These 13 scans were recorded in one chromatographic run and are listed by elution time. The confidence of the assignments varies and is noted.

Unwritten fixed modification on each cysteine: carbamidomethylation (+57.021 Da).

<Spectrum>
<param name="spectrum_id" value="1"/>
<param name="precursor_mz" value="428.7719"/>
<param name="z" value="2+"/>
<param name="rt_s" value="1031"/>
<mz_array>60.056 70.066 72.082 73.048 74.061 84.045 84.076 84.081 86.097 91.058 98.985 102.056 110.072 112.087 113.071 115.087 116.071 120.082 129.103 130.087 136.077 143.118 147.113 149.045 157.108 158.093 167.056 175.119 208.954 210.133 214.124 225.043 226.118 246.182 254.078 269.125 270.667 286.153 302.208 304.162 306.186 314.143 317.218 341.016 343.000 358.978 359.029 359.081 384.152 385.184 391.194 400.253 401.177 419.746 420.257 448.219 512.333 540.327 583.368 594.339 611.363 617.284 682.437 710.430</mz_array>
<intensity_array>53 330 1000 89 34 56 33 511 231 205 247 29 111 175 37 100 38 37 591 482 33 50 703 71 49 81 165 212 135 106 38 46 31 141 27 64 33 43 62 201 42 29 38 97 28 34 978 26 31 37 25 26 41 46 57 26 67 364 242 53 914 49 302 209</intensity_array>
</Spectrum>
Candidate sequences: {"RQAALAVK": "50%", "another sequence or form": "50%"}
Peak assignments: [(72.08, "imm V"), (84.05, "imm Q-17"), (84.08, "imm K-17"), (86.10, "imm L/I"), (112.09, "imm R-17"), (129.10, "y1-18"), (130.09, "y1-17"), (147.11, "y1"), (214.12, "b4^2"), (246.18, "y2"), (270.67, "b5^2"), (306.19, "b6^2"), (317.22, "y3"), (420.26, "p-17^2"), (512.33, "a5"), (540.33, "b5"), (583.37, "a6"), (594.34, "b6-17"), (611.36, "b6"), (682.44, "a7"), (710.43, "b7")]

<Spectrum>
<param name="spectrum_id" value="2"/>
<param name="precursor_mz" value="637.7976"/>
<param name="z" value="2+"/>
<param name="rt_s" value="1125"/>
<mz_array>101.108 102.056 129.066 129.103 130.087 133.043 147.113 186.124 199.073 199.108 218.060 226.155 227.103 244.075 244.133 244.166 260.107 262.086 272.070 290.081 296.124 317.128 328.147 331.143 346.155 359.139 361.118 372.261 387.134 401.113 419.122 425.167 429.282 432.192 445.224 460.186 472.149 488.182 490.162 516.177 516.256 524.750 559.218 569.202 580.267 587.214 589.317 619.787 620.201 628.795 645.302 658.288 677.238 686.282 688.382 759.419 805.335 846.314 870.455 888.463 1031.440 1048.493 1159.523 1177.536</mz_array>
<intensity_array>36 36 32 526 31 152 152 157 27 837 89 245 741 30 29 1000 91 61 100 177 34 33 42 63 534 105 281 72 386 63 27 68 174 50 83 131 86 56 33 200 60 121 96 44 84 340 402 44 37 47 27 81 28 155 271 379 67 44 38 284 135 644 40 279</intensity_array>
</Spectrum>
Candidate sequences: unknown

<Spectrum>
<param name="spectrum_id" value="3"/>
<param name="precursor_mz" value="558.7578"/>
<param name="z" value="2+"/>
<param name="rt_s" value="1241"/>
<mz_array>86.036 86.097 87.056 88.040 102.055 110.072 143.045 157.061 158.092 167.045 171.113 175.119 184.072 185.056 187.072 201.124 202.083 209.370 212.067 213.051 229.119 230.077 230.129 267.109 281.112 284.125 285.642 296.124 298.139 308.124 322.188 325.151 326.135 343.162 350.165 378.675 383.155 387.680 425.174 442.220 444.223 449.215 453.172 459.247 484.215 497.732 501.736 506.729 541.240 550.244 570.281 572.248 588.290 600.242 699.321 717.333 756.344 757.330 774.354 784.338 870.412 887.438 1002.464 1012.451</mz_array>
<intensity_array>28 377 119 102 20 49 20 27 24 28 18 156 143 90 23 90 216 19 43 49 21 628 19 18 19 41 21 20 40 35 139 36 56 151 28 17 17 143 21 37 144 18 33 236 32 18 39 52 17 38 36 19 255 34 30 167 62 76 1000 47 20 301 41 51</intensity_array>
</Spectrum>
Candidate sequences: {"NDLHHGMHR": "40%", "another sequence or form": "60%"}
Peak assignments: [(86.10, "imm L/I"), (87.06, "a1"), (88.04, "imm D"), (110.07, "imm H"), (158.09, "y1-17"), (175.12, "y1"), (201.12, "int(DL-28)"), (202.08, "a2"), (212.07, "b2-18"), (213.05, "b2-17"), (229.12, "int(DL)"), (230.08, "b2"), (325.15, "b3-18"), (326.14, "b3-17"), (343.16, "b3"), (387.68, "y6^2"), (444.22, "y7^2"), (501.74, "y8^2"), (550.24, "p-17^2"), (757.33, "y6-17"), (774.35, "y6"), (870.41, "y7-17"), (887.44, "y7"), (1002.46, "y8")]

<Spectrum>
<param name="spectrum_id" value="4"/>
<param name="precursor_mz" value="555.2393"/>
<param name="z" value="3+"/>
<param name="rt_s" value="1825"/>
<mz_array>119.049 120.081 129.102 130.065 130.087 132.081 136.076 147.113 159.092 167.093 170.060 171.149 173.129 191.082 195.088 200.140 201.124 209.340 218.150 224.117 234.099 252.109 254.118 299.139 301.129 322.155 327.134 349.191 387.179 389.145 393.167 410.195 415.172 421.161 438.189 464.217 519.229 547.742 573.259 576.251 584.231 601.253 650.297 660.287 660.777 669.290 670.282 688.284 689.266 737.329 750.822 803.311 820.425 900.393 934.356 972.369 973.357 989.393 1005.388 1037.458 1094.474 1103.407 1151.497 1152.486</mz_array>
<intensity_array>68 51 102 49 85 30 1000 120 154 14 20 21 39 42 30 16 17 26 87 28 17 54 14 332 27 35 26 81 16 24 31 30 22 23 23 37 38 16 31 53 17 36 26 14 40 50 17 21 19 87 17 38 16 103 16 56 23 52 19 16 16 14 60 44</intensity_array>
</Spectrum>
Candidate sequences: {"YYWGGHYSWDMAK": "99%"}
Modified residues: none
Mass error: +2.1 ppm
Intensity explained: 74%
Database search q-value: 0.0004
Peak assignments: [(129.10, "y1-18"), (130.09, "y1-17"), (136.08, "imm Y"), (147.11, "y1"), (159.09, "imm W"), (167.09, "int(GH-28)"), (195.09, "int(GH)"), (200.14, "y2-18"), (201.12, "y2-17"), (218.15, "y2"), (252.11, "int(GGH)"), (299.14, "a2"), (301.13, "int(HY)"), (327.13, "b2"), (349.19, "y3"), (389.15, "int(SWD)"), (415.17, "int(GGHY)"), (438.19, "int(WGGH)"), (464.22, "y4"), (519.23, "y8^2"), (547.74, "y9^2"), (576.25, "y10^2"), (650.30, "y5"), (660.29, "y11-18^2"), (660.78, "y11-17^2"), (669.29, "y11^2"), (737.33, "y6"), (750.82, "y12^2"), (900.39, "y7"), (1037.46, "y8"), (1094.47, "y9"), (1151.50, "y10")]

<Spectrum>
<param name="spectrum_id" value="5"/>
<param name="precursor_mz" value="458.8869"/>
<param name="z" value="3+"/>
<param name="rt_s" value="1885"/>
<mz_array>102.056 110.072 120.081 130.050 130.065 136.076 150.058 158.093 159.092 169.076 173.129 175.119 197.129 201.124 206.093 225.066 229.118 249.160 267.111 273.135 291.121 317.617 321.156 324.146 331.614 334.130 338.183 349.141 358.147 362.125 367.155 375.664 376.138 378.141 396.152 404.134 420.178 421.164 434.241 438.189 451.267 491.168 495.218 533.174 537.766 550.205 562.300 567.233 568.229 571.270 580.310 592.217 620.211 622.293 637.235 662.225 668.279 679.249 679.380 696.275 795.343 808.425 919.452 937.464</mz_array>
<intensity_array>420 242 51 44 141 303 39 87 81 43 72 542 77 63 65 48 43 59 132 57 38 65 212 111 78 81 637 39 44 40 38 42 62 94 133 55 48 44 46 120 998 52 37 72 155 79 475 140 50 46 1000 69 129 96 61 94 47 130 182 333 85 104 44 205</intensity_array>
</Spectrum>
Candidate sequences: {"NWHEEVELYR": "99%"}
Modified residues: none
Mass error: +1.8 ppm
Intensity explained: 81%
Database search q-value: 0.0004
Source protein: Apolipoprotein A-I (APOA1, A0A452S0P0)
Peak assignments: [(102.06, "imm E"), (110.07, "imm H"), (136.08, "imm Y"), (158.09, "y1-17"), (159.09, "imm W"), (175.12, "y1"), (201.12, "int(EV-28)"), (229.12, "int(EV)"), (267.11, "int(HE)"), (273.14, "a2"), (321.16, "y2-17"), (324.15, "int(WH)"), (338.18, "y2"), (378.14, "int(HEE-18)"), (396.15, "int(HEE)"), (420.18, "b3-18"), (421.16, "b3-17"), (434.24, "y3-17"), (438.19, "b3"), (451.27, "y3"), (495.22, "int(HEEV)"), (537.77, "y8^2"), (550.21, "b4-17"), (562.30, "y4-18"), (567.23, "b4"), (580.31, "y4"), (622.29, "y9-17^2"), (668.28, "a5"), (679.25, "b5-17"), (679.38, "y5"), (696.28, "b5"), (795.34, "b6"), (808.43, "y6"), (919.45, "y7-18"), (937.46, "y7")]

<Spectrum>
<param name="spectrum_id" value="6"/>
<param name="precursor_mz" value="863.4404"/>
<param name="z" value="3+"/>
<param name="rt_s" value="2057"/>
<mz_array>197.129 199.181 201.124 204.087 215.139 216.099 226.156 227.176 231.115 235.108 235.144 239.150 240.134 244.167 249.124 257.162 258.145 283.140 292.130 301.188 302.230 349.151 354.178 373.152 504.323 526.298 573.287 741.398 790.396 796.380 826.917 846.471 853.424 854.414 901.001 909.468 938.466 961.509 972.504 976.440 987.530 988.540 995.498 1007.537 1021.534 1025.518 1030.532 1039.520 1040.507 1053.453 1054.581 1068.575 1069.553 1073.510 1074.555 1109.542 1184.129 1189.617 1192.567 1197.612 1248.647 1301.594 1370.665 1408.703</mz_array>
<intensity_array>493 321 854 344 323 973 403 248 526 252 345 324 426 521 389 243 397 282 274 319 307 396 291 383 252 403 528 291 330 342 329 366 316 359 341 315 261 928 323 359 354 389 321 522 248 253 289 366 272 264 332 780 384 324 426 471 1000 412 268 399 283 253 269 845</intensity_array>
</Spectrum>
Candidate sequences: unidentified

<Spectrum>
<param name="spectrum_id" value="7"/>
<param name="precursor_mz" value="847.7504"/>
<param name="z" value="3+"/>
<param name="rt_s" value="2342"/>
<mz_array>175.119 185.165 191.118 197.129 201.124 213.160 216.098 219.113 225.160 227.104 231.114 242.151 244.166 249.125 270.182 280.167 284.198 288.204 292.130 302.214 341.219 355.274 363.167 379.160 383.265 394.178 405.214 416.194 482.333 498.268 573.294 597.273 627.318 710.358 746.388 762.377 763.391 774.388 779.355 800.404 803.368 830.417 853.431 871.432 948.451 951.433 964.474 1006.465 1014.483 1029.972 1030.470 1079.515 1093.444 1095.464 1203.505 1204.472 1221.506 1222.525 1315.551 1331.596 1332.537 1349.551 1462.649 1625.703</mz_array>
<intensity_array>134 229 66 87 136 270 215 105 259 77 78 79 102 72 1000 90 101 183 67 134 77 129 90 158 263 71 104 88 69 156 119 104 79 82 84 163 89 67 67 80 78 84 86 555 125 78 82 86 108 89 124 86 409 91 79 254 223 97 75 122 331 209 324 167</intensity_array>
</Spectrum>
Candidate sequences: no peptide assigned

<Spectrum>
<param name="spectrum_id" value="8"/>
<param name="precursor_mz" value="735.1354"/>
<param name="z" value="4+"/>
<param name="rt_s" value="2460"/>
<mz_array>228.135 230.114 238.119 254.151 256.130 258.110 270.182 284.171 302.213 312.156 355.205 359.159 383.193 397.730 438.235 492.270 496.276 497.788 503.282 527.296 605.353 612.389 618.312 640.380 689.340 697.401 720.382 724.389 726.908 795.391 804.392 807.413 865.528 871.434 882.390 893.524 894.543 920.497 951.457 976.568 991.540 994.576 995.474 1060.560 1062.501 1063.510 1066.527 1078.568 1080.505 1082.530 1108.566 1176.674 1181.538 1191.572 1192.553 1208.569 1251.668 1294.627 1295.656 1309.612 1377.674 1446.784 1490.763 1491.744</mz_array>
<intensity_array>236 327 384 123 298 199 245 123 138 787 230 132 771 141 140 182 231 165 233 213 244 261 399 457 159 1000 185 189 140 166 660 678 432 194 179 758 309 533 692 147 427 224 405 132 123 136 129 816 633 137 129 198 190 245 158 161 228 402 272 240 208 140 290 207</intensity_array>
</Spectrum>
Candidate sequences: unidentified

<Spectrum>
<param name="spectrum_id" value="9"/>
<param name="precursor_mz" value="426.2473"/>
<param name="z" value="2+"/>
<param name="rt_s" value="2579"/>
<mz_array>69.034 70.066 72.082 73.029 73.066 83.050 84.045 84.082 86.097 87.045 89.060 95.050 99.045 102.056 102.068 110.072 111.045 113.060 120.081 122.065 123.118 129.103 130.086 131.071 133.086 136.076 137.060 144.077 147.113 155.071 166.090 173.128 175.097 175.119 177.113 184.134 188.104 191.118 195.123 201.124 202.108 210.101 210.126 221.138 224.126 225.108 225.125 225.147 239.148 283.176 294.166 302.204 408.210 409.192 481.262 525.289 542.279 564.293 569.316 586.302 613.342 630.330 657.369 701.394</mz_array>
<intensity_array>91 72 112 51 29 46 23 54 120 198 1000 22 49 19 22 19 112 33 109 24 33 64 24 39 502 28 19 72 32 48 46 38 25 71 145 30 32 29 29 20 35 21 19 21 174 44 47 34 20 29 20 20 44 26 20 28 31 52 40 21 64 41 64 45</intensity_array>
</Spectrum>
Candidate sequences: no reliable match

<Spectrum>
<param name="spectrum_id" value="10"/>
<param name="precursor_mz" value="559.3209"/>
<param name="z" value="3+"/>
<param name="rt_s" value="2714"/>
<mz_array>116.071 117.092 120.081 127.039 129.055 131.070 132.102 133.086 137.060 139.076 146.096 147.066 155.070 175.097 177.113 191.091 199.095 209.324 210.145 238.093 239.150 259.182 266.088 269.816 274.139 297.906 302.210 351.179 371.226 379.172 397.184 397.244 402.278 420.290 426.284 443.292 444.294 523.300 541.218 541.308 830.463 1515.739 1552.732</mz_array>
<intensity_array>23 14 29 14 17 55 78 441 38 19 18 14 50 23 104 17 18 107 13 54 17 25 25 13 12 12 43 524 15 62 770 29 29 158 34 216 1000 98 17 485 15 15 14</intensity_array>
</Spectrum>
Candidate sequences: unknown

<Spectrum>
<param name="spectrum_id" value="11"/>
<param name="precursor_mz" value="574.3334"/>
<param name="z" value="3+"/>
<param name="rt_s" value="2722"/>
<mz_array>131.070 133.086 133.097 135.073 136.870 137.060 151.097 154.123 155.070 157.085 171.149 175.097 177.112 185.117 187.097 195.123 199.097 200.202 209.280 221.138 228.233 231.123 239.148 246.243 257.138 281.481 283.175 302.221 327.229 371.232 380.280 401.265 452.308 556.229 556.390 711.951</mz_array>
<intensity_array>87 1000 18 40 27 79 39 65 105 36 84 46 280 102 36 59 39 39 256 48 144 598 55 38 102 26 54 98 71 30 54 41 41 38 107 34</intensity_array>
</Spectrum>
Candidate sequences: not identified

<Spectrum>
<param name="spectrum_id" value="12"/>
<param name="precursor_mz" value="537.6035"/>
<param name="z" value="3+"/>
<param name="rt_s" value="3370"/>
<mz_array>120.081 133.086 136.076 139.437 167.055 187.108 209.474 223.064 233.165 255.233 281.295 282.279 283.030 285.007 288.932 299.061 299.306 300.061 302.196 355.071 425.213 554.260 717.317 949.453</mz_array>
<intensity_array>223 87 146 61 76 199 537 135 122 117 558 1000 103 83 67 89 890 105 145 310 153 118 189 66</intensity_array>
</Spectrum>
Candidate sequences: none found

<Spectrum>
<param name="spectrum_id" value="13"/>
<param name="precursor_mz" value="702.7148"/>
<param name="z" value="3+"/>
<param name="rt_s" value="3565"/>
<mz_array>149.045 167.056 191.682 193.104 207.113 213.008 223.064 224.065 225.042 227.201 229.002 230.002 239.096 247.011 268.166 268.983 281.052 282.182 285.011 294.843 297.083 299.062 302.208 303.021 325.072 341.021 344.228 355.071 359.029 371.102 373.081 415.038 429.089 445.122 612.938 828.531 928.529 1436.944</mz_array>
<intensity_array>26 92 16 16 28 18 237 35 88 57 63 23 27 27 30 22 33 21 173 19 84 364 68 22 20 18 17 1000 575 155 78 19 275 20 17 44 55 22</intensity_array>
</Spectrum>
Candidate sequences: none found

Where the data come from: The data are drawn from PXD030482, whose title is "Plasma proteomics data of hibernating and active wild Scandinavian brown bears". Organism(s): Ursus arctos arctos. Sample conditions: material: blood plasma (EDTA); extract: 50K MWCO filter permeate. Protease used: trypsin. Acquisition details: instrument Q Exactive HF, fragmentation HCD.